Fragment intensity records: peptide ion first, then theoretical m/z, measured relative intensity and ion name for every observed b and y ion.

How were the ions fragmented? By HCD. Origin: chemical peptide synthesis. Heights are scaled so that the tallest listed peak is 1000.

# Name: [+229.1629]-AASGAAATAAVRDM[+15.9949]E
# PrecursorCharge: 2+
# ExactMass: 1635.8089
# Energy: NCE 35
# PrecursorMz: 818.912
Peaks
148.060 ... 30 "y1+"
295.096 ... 50 "y2+"
301.207 ... 1000 "b1+"
372.244 ... 760 "b2+"
410.123 ... 80 "y3+"
459.276 ... 400 "b3+"
516.298 ... 280 "b4+"
566.224 ... 30 "y4+"
587.335 ... 480 "b5+"
614.354 ... 420 "b12++"
658.372 ... 910 "b6+"
665.292 ... 30 "y5+"
671.867 ... 970 "b13++"
729.409 ... 440 "b7+"
736.329 ... 30 "y6+"
745.385 ... 110 "b14++"
807.367 ... 60 "y7+"
830.457 ... 280 "b8+"
901.494 ... 210 "b9+"
908.414 ... 60 "y8+"
972.531 ... 320 "b10+"
979.451 ... 80 "y9+"
1050.488 ... 70 "y10+"
1071.600 ... 170 "b11+"
1178.547 ... 90 "y12+"
1265.579 ... 100 "y13+"
1336.616 ... 90 "y14+"
END

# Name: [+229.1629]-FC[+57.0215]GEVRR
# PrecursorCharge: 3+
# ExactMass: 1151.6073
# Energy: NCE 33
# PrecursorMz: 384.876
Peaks
166.114 ... 10 "y2++"
175.119 ... 450 "y1+"
215.648 ... 1000 "y3++"
308.680 ... 30 "y5++"
331.220 ... 20 "y2+"
377.239 ... 230 "b1+"
388.695 ... 150 "y6++"
430.288 ... 40 "y3+"
489.755 ... 110 "b6++"
537.269 ... 100 "b2+"
594.291 ... 170 "b3+"
616.353 ... 30 "y5+"
723.333 ... 250 "b4+"
776.383 ... 20 "y6+"
822.402 ... 20 "b5+"
END

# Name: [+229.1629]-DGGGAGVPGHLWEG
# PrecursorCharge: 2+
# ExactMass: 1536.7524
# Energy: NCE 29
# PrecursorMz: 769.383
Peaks
345.197 ... 80 "b1+"
391.161 ... 30 "y3+"
459.240 ... 10 "b3+"
516.262 ... 20 "b4+"
517.764 ... 1000 "b10++"
574.307 ... 540 "b11++"
587.299 ... 40 "b5+"
641.304 ... 40 "y5+"
644.320 ... 240 "b6+"
667.346 ... 140 "b12++"
731.867 ... 250 "b13++"
743.389 ... 880 "b7+"
795.378 ... 220 "y7+"
897.463 ... 190 "b9+"
1034.522 ... 70 "b10+"
1147.606 ... 20 "b11+"
END

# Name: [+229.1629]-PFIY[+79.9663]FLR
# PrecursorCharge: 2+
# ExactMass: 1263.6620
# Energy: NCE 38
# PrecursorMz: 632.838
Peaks
175.119 ... 1000 "y1+"
288.203 ... 90 "y2+"
327.223 ... 20 "b1+"
435.271 ... 60 "y3+"
474.291 ... 250 "b2+"
587.375 ... 380 "b3+"
678.301 ... 70 "y4+"
791.385 ... 60 "y5+"
830.405 ... 260 "b4+"
938.454 ... 70 "y6+"
977.474 ... 180 "b5+"
END

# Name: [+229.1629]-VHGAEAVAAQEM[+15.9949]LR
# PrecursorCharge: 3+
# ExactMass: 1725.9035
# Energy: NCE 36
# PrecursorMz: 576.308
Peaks
175.119 ... 40 "y1+"
233.652 ... 100 "b2++"
262.163 ... 260 "b3++"
288.203 ... 20 "y2+"
297.682 ... 250 "b4++"
329.239 ... 50 "b1+"
362.203 ... 760 "b5++"
382.192 ... 10 "y6++"
397.722 ... 1000 "b6++"
435.238 ... 30 "y3+"
447.256 ... 70 "b7++"
466.298 ... 90 "b2+"
482.774 ... 30 "b8++"
523.319 ... 60 "b3+"
564.281 ... 60 "y4+"
594.356 ... 60 "b4+"
692.340 ... 60 "y5+"
723.399 ... 80 "b5+"
763.377 ... 90 "y6+"
794.436 ... 120 "b6+"
834.414 ... 130 "y7+"
893.504 ... 20 "b7+"
933.482 ... 20 "y8+"
END

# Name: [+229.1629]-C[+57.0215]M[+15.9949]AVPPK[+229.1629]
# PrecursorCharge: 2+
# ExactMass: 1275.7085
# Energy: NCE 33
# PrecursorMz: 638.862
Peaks
376.276 ... 180 "y1+"
390.201 ... 100 "b1+"
473.328 ... 100 "y2+"
537.236 ... 40 "b2+"
570.381 ... 1000 "y3+"
608.273 ... 150 "b3+"
669.450 ... 70 "y4+"
707.342 ... 520 "b4+"
740.487 ... 40 "y5+"
887.522 ... 20 "y6+"
END

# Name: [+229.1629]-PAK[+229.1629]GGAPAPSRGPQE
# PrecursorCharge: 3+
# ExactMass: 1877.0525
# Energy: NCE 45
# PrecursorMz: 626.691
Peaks
148.060 ... 90 "y1+"
373.172 ... 320 "y3+"
378.263 ... 120 "b3++"
398.260 ... 270 "b2+"
406.773 ... 110 "b4++"
430.193 ... 90 "y4+"
435.284 ... 500 "b5++"
470.803 ... 1000 "b6++"
519.329 ... 170 "b7++"
554.848 ... 800 "b8++"
586.294 ... 60 "y5+"
646.890 ... 130 "b10++"
673.326 ... 80 "y6+"
740.907 ... 80 "y13++"
770.379 ... 410 "y7+"
776.426 ... 70 "y14++"
841.416 ... 120 "y8+"
869.561 ... 60 "b5+"
938.469 ... 490 "y9+"
940.598 ... 110 "b6+"
1009.506 ... 50 "y10+"
1066.528 ... 120 "y11+"
1123.549 ... 330 "y12+"
END

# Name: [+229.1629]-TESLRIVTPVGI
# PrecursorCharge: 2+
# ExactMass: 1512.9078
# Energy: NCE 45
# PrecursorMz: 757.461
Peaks
132.102 ... 161 "y1+"
189.123 ... 194 "y2+"
288.192 ... 129 "y3+"
331.218 ... 387 "b1+"
385.245 ... 306 "y4+"
460.260 ... 613 "b2+"
465.285 ... 177 "b6++"
486.292 ... 97 "y5+"
514.819 ... 145 "b7++"
547.292 ... 1000 "b3+"
565.343 ... 97 "b8++"
592.356 ... 65 "y11++"
613.869 ... 65 "b9++"
660.377 ... 516 "b4+"
663.403 ... 32 "b10++"
691.914 ... 32 "b11++"
816.478 ... 129 "b5+"
929.562 ... 81 "b6+"
967.630 ... 48 "y9+"
1028.630 ... 32 "b7+"
1054.662 ... 97 "y10+"
1129.678 ... 32 "b8+"
1183.704 ... 48 "y11+"
END

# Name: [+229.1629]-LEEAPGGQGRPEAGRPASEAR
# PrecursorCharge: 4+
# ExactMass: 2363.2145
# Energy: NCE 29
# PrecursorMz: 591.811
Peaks
175.119 ... 140 "y1+"
246.156 ... 450 "y2+"
315.664 ... 70 "y6++"
343.254 ... 90 "b1+"
380.863 ... 20 "y11+++"
451.904 ... 30 "y13+++"
457.744 ... 400 "y9++"
462.231 ... 40 "y4+"
472.297 ... 120 "b2+"
533.268 ... 40 "y5+"
564.956 ... 70 "y17+++"
570.791 ... 330 "y11++"
578.974 ... 1000 "b15+++"
588.635 ... 320 "y18+++"
601.339 ... 410 "b3+"
612.830 ... 150 "b10++"
630.321 ... 650 "y6+"
631.649 ... 150 "y19+++"
672.377 ... 540 "b4+"
674.663 ... 170 "y20+++"
707.029 ... 760 "b19+++"
725.878 ... 260 "b12++"
730.708 ... 280 "b20+++"
789.907 ... 290 "b14++"
798.404 ... 70 "y16++"
826.451 ... 40 "b6+"
846.930 ... 70 "y17++"
883.472 ... 50 "b7+"
1011.531 ... 20 "b8+"
END

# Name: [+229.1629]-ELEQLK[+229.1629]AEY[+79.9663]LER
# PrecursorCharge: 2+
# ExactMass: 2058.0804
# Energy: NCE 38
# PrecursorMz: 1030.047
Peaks
175.119 ... 980 "y1+"
304.162 ... 190 "y2+"
359.213 ... 1000 "b1+"
417.246 ... 120 "y3+"
472.297 ... 340 "b2+"
600.374 ... 210 "b6++"
601.339 ... 620 "b3+"
635.892 ... 170 "b7++"
660.275 ... 370 "y4+"
700.414 ... 350 "b8++"
729.398 ... 520 "b4+"
842.482 ... 270 "b5+"
850.945 ... 160 "y11++"
860.355 ... 320 "y6+"
942.992 ... 220 "b11++"
1199.740 ... 250 "b6+"
1217.613 ... 180 "y7+"
1330.697 ... 230 "y8+"
1399.820 ... 170 "b8+"
END

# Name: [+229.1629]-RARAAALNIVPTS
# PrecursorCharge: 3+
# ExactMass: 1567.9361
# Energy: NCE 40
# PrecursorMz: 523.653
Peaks
106.050 ... 20 "y1+"
207.098 ... 90 "y2+"
304.150 ... 230 "y3+"
386.271 ... 10 "b1+"
413.764 ... 20 "b6++"
470.306 ... 60 "b7++"
527.328 ... 1000 "b8++"
583.870 ... 270 "b9++"
633.404 ... 60 "b10++"
1053.648 ... 30 "b8+"
END

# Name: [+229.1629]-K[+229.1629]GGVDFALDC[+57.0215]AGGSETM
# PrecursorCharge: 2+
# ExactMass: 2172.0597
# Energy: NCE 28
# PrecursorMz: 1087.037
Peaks
150.058 ... 40 "y1+"
251.106 ... 110 "y2+"
380.149 ... 20 "y3+"
467.181 ... 20 "y4+"
524.202 ... 20 "y5+"
581.224 ... 120 "y6+"
587.428 ... 160 "b1+"
623.882 ... 190 "b8++"
644.450 ... 40 "b2+"
652.261 ... 100 "y7+"
681.395 ... 950 "b9++"
701.471 ... 20 "b3+"
761.410 ... 450 "b10++"
796.929 ... 580 "b11++"
800.539 ... 130 "b4+"
812.291 ... 210 "y8+"
825.440 ... 490 "b12++"
853.950 ... 570 "b13++"
897.466 ... 560 "b14++"
915.566 ... 610 "b5+"
927.318 ... 70 "y9+"
961.988 ... 1000 "b15++"
1012.512 ... 700 "b16++"
1040.402 ... 50 "y10+"
1062.635 ... 140 "b6+"
1111.439 ... 20 "y11+"
1133.672 ... 240 "b7+"
1246.756 ... 250 "b8+"
1258.508 ... 110 "y12+"
1361.783 ... 310 "b9+"
1521.814 ... 40 "b10+"
1592.851 ... 80 "b11+"
1649.872 ... 30 "b12+"
END

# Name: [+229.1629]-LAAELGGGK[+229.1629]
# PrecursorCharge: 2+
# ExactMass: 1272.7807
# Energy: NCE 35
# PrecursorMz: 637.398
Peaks
343.254 ... 1000 "b1+"
376.276 ... 180 "y1+"
414.291 ... 740 "b2+"
433.297 ... 190 "y2+"
485.328 ... 490 "b3+"
490.319 ... 310 "y3+"
547.340 ... 960 "y4+"
614.371 ... 1000 "b4+"
660.424 ... 740 "y5+"
727.455 ... 380 "b5+"
784.477 ... 160 "b6+"
789.467 ... 330 "y6+"
841.498 ... 80 "b7+"
860.504 ... 430 "y7+"
898.520 ... 80 "b8+"
931.541 ... 610 "y8+"
END